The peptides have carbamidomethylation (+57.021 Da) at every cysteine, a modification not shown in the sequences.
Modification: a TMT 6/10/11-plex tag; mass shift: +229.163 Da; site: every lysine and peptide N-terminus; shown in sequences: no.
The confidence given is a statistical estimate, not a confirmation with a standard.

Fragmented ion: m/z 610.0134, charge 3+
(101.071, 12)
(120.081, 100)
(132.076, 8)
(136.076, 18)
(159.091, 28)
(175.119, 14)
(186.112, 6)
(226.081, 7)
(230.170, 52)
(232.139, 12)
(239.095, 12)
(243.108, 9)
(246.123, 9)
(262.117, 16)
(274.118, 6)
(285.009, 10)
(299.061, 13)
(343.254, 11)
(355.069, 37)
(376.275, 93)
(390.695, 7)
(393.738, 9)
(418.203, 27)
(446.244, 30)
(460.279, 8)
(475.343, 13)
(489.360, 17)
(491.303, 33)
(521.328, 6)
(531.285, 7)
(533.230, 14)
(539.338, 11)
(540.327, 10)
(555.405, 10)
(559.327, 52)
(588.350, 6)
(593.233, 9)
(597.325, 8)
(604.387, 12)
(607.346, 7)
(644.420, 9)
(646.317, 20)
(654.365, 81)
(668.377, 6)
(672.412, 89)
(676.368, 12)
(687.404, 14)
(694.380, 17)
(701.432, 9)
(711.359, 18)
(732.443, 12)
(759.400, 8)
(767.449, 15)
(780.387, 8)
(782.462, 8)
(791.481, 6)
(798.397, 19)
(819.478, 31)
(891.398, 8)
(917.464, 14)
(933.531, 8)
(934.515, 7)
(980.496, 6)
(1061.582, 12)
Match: TDLLFNQIYDK (prob. 99%)
Mods: only the fixed ones | Error: -0.0 ppm | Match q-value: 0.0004 | Observed mass: 1827.018 Da
Peak labels: Q immonium at 101.071 | F immonium at 120.081 | Y immonium at 136.076 | intact tag at 230.170 | int NQ at 243.108 | int FN at 262.117 | y1 at 376.275 | b2 at 446.244 | y2 at 491.303 | b3 at 559.327 | a4 at 644.420 | y3 at 654.365 | b4 at 672.412 | y4 at 767.449 | a5 at 791.481 | b5 at 819.478 | b6 at 933.531 | b7 at 1061.582
Another precursor seems to contribute: VMFSPFGQIEECR/3 at m/z 610.30, with y1 at 175.119 | b2 at 460.279 | y4 at 593.233 | b3 at 607.346 | b4 at 694.380 | y7 at 891.398

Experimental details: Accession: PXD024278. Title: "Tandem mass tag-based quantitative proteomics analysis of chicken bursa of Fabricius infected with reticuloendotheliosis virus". The biological material was derived from Gallus gallus. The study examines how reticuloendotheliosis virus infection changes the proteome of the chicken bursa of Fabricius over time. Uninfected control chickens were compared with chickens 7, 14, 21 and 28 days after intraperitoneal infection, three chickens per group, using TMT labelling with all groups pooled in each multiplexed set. The digestion used trypsin. Fragment spectra were generated by HCD and measured on Q Exactive Plus.